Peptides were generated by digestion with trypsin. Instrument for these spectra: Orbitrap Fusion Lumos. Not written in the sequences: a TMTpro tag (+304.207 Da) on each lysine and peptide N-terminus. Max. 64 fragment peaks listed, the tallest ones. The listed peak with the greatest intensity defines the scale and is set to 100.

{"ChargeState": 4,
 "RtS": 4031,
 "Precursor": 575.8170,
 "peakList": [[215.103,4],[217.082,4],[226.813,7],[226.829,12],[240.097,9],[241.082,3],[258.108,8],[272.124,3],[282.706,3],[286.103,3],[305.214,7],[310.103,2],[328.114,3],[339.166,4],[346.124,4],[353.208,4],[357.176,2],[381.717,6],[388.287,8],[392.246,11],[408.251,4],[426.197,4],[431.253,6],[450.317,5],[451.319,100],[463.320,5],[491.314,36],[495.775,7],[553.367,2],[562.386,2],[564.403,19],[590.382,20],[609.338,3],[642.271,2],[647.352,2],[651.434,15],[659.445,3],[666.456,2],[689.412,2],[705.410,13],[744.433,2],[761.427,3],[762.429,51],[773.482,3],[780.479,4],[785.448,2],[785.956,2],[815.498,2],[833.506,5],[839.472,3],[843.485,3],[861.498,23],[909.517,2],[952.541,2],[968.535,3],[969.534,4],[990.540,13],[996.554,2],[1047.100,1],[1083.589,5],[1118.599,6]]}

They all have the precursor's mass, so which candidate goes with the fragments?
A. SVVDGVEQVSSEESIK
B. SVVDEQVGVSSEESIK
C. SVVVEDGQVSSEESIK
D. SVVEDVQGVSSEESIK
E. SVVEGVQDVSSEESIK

SVVDGVEQVSSEESIK, choice A. Matched b and y ions by option: 16 for A, 13 for B, 13 for C, 12 for D and 12 for E.

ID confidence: 0.99
Peak labels:
int VD	215.103
int SE	217.082
int EQ-H2O	240.097
int EQ	258.108
int VDG	272.124
y2++	282.706
cleaved tag	305.214
int SEE-H2O	328.114
int VEQ-H2O	339.166
int SEE	346.124
int VEQ	357.176
b1	392.246
y1	451.319
a2	463.320
b2	491.314
a3	562.386
y2	564.403
b3	590.382
y9-NH3++	647.352
y3	651.434
b4	705.410
b5	762.429
y4	780.479
a6	833.506
b6-H2O	843.485
b6	861.498
y5	909.517
b7	990.540
y6	996.554
y7	1083.589
b8	1118.599